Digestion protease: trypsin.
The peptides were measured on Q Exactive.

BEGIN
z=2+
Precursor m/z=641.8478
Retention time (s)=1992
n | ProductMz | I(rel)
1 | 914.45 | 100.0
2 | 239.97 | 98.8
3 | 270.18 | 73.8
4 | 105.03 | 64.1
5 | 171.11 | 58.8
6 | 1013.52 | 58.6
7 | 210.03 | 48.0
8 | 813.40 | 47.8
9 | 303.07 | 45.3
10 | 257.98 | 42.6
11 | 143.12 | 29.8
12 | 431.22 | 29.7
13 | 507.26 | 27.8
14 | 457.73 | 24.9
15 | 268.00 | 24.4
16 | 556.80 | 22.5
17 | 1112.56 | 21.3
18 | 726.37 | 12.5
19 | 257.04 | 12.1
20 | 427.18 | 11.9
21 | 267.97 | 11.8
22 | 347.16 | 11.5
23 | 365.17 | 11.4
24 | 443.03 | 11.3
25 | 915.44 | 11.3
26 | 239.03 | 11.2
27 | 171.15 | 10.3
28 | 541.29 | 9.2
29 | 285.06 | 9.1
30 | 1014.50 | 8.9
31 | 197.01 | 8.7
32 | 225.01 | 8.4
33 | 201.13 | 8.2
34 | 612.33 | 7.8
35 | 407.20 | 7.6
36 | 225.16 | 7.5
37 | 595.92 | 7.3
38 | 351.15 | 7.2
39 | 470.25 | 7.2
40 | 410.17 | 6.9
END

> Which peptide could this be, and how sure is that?
- AVVVTSNAAHSAR, 0.99

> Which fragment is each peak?
143.12 -> a(2)+, 171.11 -> b(2)+, 201.13 -> VT internal, 270.18 -> b(3)+, 407.20 -> y(8)++, 457.73 -> y(9)++, 470.25 -> y(4)+, 507.26 -> y(10)++, 541.29 -> y(5)+, 556.80 -> y(11)++, 612.33 -> y(6)+, 726.37 -> y(7)+, 813.40 -> y(8)+, 914.45 -> y(9)+, 1013.52 -> y(10)+

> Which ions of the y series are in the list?
y4, y5, y6, y7, y8, y9, y10 and y11.

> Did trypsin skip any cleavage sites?
Zero.